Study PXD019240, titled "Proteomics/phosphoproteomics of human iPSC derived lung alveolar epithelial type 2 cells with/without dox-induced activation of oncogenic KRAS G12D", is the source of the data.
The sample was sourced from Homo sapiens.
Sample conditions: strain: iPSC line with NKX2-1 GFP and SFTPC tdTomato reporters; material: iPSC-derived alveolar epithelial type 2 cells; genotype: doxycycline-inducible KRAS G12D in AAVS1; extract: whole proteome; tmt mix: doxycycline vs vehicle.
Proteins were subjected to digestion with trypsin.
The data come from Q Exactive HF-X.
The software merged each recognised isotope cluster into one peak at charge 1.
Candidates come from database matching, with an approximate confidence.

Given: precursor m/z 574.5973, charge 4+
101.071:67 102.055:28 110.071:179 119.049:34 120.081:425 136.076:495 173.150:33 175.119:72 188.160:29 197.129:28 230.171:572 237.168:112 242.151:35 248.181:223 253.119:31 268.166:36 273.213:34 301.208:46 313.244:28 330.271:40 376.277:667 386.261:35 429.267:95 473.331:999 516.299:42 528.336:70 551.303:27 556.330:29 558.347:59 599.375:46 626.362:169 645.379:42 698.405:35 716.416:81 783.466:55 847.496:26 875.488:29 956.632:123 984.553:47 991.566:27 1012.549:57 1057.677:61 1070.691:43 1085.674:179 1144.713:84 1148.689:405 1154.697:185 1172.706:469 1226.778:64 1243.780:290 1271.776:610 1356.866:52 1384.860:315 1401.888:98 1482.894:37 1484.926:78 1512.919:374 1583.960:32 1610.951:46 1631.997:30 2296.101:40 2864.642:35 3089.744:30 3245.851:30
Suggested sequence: [TMT6plex]-AQVAK[TMT6plex]ESVLQFYPK[TMT6plex] (0.99)
PTMs: a TMT 6/10/11-plex tag on the N-terminus, a TMT 6/10/11-plex tag on K5 and a TMT 6/10/11-plex tag on K14
Chemical formula: C99[13C]12H178N21[15N]3O27
Theoretical neutral mass: 2294.3607 Da
Precursor mass error: -0.3 ppm
Matched intensity: 75%
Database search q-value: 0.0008
From protein: SUMO-activating enzyme subunit 2 (UBA2, Q9UBT2)
Protein positions: 73-86
Organism: Homo sapiens
Stretches of unproven order: F11-Y12
Matched peaks: 101.071: Q immonium | 102.055: E immonium | 120.081: F immonium | 136.076: Y immonium | 230.171: whole tag | 237.168: y2 2+ | 242.151: LQ internal | 273.213: a1 | 301.208: b1 | 376.277: y1 | 429.267: b2 | 473.331: y2 | 528.336: b3 | 558.347: AK[TMT6plex]E internal | 599.375: b4 | 645.379: AK[TMT6plex]ES internal | 783.466: y4 | 956.632: b5 | 1057.677: a6 | 1085.674: b6 | 1144.713: a7 | 1154.697: b7-H2O | 1172.706: b7 | 1243.780: a8 | 1271.776: b8 | 1356.866: a9 | 1384.860: b9 | 1484.926: a10 | 1512.919: b10